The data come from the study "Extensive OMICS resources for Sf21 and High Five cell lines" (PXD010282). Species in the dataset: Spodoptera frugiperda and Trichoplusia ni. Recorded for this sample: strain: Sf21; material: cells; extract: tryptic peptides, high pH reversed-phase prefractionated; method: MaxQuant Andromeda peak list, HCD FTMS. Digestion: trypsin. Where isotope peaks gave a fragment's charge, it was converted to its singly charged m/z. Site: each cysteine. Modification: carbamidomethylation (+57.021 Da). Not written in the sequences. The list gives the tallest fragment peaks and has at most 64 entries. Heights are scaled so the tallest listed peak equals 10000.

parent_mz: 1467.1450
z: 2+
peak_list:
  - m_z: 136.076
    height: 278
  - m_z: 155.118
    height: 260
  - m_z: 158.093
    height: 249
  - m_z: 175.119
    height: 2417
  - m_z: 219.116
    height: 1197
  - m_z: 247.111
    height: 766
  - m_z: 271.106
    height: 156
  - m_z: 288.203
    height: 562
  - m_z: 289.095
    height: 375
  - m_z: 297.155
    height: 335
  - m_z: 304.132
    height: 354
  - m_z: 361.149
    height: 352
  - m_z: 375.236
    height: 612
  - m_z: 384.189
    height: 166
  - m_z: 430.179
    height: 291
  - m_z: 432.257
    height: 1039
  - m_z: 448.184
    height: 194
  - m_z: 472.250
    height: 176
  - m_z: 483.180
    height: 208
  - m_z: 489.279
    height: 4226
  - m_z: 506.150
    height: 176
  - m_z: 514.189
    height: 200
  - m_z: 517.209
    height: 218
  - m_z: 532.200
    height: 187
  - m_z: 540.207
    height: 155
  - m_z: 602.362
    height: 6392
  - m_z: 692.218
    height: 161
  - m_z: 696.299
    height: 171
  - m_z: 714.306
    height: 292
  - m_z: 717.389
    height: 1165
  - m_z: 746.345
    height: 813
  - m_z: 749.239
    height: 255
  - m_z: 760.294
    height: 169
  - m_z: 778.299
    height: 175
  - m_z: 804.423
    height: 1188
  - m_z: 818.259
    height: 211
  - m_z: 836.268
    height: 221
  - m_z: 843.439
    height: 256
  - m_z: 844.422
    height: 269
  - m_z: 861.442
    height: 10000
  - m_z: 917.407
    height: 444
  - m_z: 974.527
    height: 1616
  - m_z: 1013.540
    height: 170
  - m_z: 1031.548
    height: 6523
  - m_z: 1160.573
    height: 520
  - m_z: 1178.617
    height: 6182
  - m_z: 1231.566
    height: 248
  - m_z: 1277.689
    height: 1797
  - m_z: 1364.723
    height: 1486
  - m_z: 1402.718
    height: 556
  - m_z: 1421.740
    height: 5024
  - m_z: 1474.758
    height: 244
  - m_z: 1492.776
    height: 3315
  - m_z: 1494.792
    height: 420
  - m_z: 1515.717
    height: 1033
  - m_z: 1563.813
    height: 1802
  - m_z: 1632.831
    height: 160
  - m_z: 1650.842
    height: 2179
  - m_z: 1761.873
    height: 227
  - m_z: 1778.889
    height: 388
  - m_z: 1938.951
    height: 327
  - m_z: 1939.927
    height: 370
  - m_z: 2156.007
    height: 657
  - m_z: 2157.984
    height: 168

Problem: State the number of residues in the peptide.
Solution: Number of residues: 31.

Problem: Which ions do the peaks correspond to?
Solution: y1 +R at 175.119 | y2 +I at 288.203 | y3 +S at 375.236 | y4 +G at 432.257 | y5 +G at 489.279 | y6 +I at 602.362 | y7 +D at 717.389 | y8 +S at 804.423 | y9 +G at 861.442 | y10 +I at 974.527 | y11 +G at 1031.548 | y12 +F at 1178.617 | y13 +V at 1277.689 | y14 +S at 1364.723 | y15 +G at 1421.740 | y16 +A at 1492.776 | y17 +A at 1563.813 | y18 +S at 1650.842 | y19 +Q at 1778.889 | b2 +M[Oxidation]V at 247.111 | b3 +G at 304.132 | b5 +GS at 448.184 | b9 at 778.299 | y1-NH3 at 158.093 | y5-NH3 at 472.250 | y9-H2O at 843.439 | y9-NH3 at 844.422 | y11-H2O at 1013.540 | y16-H2O at 1474.758 | y18-H2O at 1632.831 | y19-NH3 at 1761.873 | b4-CH4SO at 297.155 | b5-CH4SO at 384.189 | b5-H2O at 430.179 | b6-H2O at 517.209 | b9-CH4SO at 714.306 | b9-H2O at 760.294 | a2 at 219.116 | internal CQ at 289.095 | internal GCCQ at 506.150

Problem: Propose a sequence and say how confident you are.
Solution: M[Oxidation]VGGSSGGEGCCQSAAGSVFGIGSDIGGSIR (prob. 99%)

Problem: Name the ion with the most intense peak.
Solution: Peak at m/z 861.442, assigned y9: the last 9 residues (GSDIGGSIR), charge 1+.